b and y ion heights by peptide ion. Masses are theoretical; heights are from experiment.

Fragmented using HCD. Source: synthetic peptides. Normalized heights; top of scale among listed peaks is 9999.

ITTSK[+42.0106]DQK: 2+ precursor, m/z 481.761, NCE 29
147.113,800 [y1]
215.139,3100 [b2]
275.171,1600 [y2]
374.695,800 [y6^2+]
390.198,800 [y3]
425.219,300 [y7^2+]
560.304,1000 [y4]
647.336,2800 [y5]
748.384,9999 [y6]
849.431,6298 [y7]

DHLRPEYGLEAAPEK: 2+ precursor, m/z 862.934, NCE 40
147.113,4099 [y1]
253.093,4799 [b2]
276.155,3401 [y2]
366.177,1400 [b3]
373.208,9999 [y3]
444.245,1500 [y4]
456.222,400 [b7^2+]
484.733,3701 [b8^2+]
515.282,300 [y5]
522.278,1999 [b4]
541.275,1700 [b9^2+]
605.796,2099 [b10^2+]
641.315,500 [b11^2+]
644.325,100 [y6]
748.374,1100 [b6]
805.420,100 [y14^2+]
911.437,400 [b7]
968.458,3100 [b8]
1081.542,1400 [b9]
1203.589,100 [y11]
1210.585,3200 [b10]
1281.622,900 [b11]
1352.659,700 [b12]

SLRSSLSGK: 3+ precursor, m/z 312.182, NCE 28
146.087,300 [y3^2+]
147.113,5497 [y1]
179.116,400 [b3^2+]
201.123,1100 [b2]
202.629,200 [y4^2+]
204.134,5000 [y2]
291.166,9999 [y3]
357.224,1400 [b3]
367.711,3300 [y7^2+]
404.250,1300 [y4]
424.253,3100 [y8^2+]
444.257,1500 [b4]
491.282,300 [y5]
531.289,7499 [b5]
578.314,300 [y6]
644.373,900 [b6]

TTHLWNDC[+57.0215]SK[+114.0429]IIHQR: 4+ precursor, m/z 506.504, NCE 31
175.119,1500 [y1]
203.103,1000 [b2]
220.622,1100 [y3^2+]
277.164,500 [y4^2+]
303.178,3798 [y2]
320.166,1000 [b5^2+]
332.530,300 [y7^3+]
333.706,600 [y5^2+]
340.162,3401 [b3]
377.188,1100 [b6^2+]
385.873,1000 [y8^3+]
424.216,500 [y9^3+]
434.701,1600 [b7^2+]
440.236,7900 [y3]
453.246,4099 [b4]
454.775,3601 [y6^2+]
498.291,9999 [y7^2+]
553.320,5600 [y4]
578.306,6000 [y8^2+]
607.637,2099 [y13^3+]
635.820,5800 [y9^2+]
639.325,1999 [b5]
641.320,1500 [y14^3+]
666.405,4299 [y5]
692.841,2800 [y10^2+]
753.368,1300 [b6]
785.881,1300 [y11^2+]
842.423,600 [y12^2+]
868.395,1500 [b7]
995.574,500 [y7]

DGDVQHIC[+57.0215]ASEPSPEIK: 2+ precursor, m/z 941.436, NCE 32
147.113,2199 [y1]
173.056,200 [b2]
260.197,5200 [y2]
288.083,4699 [b3]
387.151,1999 [b4]
389.239,200 [y3]
486.292,8100 [y4]
515.210,1400 [b5]
573.324,1100 [y5]
652.269,8500 [b6]
670.377,9999 [y6]
684.335,3601 [y12^2+]
698.794,200 [b13^2+]
748.364,900 [y13^2+]
765.353,7402 [b7]
797.898,1500 [y14^2+]
799.420,1200 [y7]
811.841,300 [b15^2+]
883.923,1999 [y16^2+]
886.452,2300 [y8]
925.383,2500 [b8]
957.489,1899 [y9]
996.420,2300 [b9]
1083.452,1000 [b10]
1117.519,7699 [y10]
1212.495,4199 [b11]
1230.604,3701 [y11]
1367.662,2300 [y12]
1396.580,1300 [b13]
1622.675,700 [b15]

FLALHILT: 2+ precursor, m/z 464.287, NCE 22
120.066,2199 [y1]
261.160,5200 [b2]
348.216,2199 [b6^2+]
390.753,2500 [y7^2+]
596.377,1600 [y5]
667.414,9999 [y6]
695.424,2900 [b6]
780.498,1899 [y7]
808.508,3300 [b7]

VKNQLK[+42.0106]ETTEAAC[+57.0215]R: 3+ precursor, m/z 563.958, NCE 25
175.119,400 [y1]
228.171,1300 [b2]
239.116,400 [y4^2+]
303.637,200 [y5^2+]
335.150,1200 [y2]
342.214,200 [b3]
354.161,1899 [y6^2+]
377.235,1800 [b6^2+]
404.685,1000 [y7^2+]
406.187,4399 [y3]
441.756,2199 [b7^2+]
469.206,400 [y8^2+]
470.272,800 [b4]
477.224,9198 [y4]
492.280,3100 [b8^2+]
542.803,1200 [b9^2+]
554.259,3401 [y9^2+]
583.356,1999 [b5]
606.266,9999 [y5]
607.325,1100 [b10^2+]
610.801,600 [y10^2+]
642.843,900 [b11^2+]
674.830,100 [y11^2+]
678.362,200 [b12^2+]
707.314,7402 [y6]
731.851,900 [y12^2+]
753.462,2199 [b6]
795.899,1500 [y13^2+]
808.362,3999 [y7]
882.504,2400 [b7]
937.404,3701 [y8]
983.552,1200 [b8]
1084.600,500 [b9]
1107.510,200 [y9]

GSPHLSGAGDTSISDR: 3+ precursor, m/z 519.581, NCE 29
145.061,500 [b2]
175.119,1300 [y1]
290.146,400 [y2]
339.674,1000 [y6^2+]
354.177,300 [b8^2+]
377.178,7997 [y3]
379.172,900 [b4]
440.201,1400 [b10^2+]
490.262,7099 [y4]
490.725,500 [b11^2+]
492.257,1500 [b5]
577.294,9999 [y5]
579.289,500 [b6]
636.310,500 [b7]
678.342,2900 [y6]
707.347,2199 [b8]
764.369,1899 [b9]
850.390,900 [y8]
879.396,2700 [b10]
980.443,600 [b11]
1067.475,400 [b12]